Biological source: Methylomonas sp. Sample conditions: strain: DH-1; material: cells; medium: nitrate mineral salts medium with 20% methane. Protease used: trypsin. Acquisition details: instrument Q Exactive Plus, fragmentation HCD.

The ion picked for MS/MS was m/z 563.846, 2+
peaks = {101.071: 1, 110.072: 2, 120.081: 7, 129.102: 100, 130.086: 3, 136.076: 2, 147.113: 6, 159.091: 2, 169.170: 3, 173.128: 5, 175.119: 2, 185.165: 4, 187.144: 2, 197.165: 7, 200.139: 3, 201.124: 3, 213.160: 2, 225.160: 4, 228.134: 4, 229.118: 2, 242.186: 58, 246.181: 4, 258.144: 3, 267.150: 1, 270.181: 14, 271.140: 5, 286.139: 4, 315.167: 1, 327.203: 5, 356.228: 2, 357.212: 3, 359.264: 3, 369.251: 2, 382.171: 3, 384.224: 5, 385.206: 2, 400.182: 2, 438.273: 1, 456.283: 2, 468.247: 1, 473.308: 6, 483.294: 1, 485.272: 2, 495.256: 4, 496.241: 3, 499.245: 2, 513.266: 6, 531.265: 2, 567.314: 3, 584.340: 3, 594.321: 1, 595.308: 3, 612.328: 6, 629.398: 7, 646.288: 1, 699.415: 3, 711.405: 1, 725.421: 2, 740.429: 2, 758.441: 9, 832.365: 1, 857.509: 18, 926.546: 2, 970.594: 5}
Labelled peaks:
y1	147.113
y2	246.181
y3	359.264
y4	473.308
y6	629.398
y7	758.441
y8	857.509
y9	970.594
b2	270.181
b3	369.251
y1-NH3	130.086
y4-NH3	456.283
y7-H2O	740.429
a1	129.102
a2	242.186
int LV-CO	185.165
int NL-CO	200.139
int VE-CO	201.124
int LV	213.160
int NL	228.134
int VE	229.118
int GVN	271.140
int VEG	286.139
int VNL	327.203
int GVNL	384.224
int VEGV	385.206
int EGVN	400.182
Assignment: (cam)-VLVEGVNLVK
Est. probability: 0.90
Mods: carbamidomethylation on the N-terminus; Monoisotopic mass: 1125.6758 Da; Share of listed intensity explained: 74%; Backbone bonds with an ion: 8 of 9; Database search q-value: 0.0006; Protein match: Large ribosomal subunit protein uL24 (rplX, A0A177N3F6); Neutral mass: 1125.677 Da; Order not fixed by the main ion series: G5-V6